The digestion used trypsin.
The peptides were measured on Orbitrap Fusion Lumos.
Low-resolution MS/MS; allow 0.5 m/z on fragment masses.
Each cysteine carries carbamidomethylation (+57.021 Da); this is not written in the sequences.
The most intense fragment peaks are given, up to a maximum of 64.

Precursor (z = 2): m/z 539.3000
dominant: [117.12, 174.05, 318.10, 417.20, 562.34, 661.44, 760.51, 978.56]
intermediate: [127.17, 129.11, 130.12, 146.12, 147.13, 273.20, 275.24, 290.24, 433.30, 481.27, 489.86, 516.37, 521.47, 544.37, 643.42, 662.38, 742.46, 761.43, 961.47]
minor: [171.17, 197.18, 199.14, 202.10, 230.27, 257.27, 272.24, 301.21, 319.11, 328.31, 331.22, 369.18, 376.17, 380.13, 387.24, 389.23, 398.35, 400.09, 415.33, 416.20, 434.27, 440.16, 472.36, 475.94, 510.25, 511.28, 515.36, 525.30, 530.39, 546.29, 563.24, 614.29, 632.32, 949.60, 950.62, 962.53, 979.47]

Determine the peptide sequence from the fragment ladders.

The neutral mass calculated from the precursor m/z 539.3000 and charge 2+ is 1076.585 Da.

Here is the y series, read from the C-terminus and starting from water plus a proton (19.018):
y1 147.13: +128.11 = K/Q
y2 275.24: +128.11 = K/Q
y3 376.17: +100.93 = T
y4 433.30: +57.13 = G
y5 562.34: +129.04 = E
y6 661.44: +99.10 = V
y7 760.51: +99.07 = V
y? 978.56: +218.05 = a gap that could be A + F, or A + M(+15.99), or M + S
Mass difference, last y ion to MH+: 99.03 = V

From the N-terminus, the b series, with one proton (1.007) as its origin:
b2 318.10: +317.09 = a gap that could be M + W
b3 417.20: +99.10 = V
b4 516.37: +99.17 = V

These singly charged ions give only part of the sequence: V<218.05>VVEGT(K/Q)(K/Q).

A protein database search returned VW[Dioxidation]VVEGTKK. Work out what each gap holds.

The gap of 218.05 is W[Dioxidation], calculated 218.069.
The peptide's calculated mass is 1076.587 Da.

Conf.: 0.90
What each peak is: 129.11 y1-H2O; 147.13 y1; 257.27 y2-H2O; 275.24 y2; 290.24 a2; 318.10 b2; 331.22 y6++; 376.17 y3; 389.23 a3; 415.33 y4-H2O; 417.20 b3; 433.30 y4; 434.27 y4 13C; 489.86 y8++; 516.37 b4; 544.37 y5-H2O; 562.34 y5; 563.24 y5 13C; 643.42 y6-H2O; 661.44 y6; 662.38 y6 13C; 742.46 y7-H2O; 760.51 y7; 761.43 y7 13C; 961.47 y8-NH3; 962.53 y8-NH3 13C; 978.56 y8; 979.47 y8 13C